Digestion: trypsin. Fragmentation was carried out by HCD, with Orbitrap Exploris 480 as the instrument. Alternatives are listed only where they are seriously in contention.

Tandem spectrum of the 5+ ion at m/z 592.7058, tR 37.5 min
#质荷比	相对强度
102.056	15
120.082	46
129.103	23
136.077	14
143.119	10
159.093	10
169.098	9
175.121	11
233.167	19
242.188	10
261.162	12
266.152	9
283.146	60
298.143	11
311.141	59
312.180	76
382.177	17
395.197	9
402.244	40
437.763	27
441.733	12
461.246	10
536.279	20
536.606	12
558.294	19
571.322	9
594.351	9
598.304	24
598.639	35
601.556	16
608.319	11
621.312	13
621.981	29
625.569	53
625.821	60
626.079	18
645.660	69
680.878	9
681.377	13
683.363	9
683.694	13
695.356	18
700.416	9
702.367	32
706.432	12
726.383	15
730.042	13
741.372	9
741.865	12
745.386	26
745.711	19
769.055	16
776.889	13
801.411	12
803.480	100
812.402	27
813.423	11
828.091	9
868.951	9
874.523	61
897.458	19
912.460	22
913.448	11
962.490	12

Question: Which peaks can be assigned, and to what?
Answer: 102.056 Imm-E; 120.082 Imm-F; 159.093 Imm-W; 175.121 y1; 233.167 a2; 261.162 b2; 266.152 int. PPA; 283.146 y4-H2O(2+); 298.143 int. AEP; 312.180 y2; 395.197 int. AEPP; 441.733 y7(2+); 461.246 b4; 536.279 y14(3+); 558.294 b5; 598.304 y15(3+); 598.639 y15(3+) 13C; 621.981 y16(3+); 645.660 y17(3+); 683.363 y18(3+); 683.694 y18(3+) 13C; 702.367 y19(3+); 726.383 b7; 745.386 y20(3+); 769.055 y21(3+); 801.411 y22(3+); 912.460 b9

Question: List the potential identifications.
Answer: FLAEPPAEGLAAWAGRLPDDALDRDHR
Confidence in the match: secure

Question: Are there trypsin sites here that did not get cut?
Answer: 2 (after R16 and R24).

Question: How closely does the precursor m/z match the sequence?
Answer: The m/z should be 592.7020 in theory, so the error is +6.4 ppm.